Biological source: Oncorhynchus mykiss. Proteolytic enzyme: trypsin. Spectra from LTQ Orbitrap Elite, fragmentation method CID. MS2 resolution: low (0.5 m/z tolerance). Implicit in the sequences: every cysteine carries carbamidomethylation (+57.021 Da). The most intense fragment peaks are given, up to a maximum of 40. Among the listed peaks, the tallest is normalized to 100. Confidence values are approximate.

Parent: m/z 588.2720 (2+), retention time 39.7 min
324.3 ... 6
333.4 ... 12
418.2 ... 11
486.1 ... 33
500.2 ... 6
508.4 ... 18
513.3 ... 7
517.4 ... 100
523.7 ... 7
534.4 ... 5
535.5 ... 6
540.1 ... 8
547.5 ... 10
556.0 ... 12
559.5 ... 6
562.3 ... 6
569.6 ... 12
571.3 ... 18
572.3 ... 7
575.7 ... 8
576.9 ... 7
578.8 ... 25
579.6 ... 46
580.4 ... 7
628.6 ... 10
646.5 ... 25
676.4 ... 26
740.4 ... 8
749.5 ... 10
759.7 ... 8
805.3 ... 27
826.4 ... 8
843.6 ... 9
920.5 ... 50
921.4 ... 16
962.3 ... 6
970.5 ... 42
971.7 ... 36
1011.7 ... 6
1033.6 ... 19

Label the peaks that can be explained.
333.4 y2 +WK | 562.3 y4 +DN | 676.4 y5 +N | 805.3 y6 +E | 920.5 y7 +D | 1033.6 y8 +L | 517.4 y8²⁺ | 500.2 b5 | 843.6 b8 +NDN | 508.4 y8-H2O²⁺ | 826.4 b8-NH3 | 579.6 precursor-H2O²⁺ | 921.4 y7+i

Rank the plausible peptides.
AALDENDNWK (firm, 99%)

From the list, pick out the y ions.
y2, y4, y5, y6, y7 and y8.

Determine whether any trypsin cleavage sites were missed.
No missed cleavages.

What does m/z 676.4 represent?
The identity of the m/z 676.4 peak is y5: the last 5 residues (NDNWK), charge 1+.

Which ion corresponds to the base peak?
The peak at m/z 517.4 is assigned to y8²⁺, which represents the last 8 residues (LDENDNWK), charge 2+.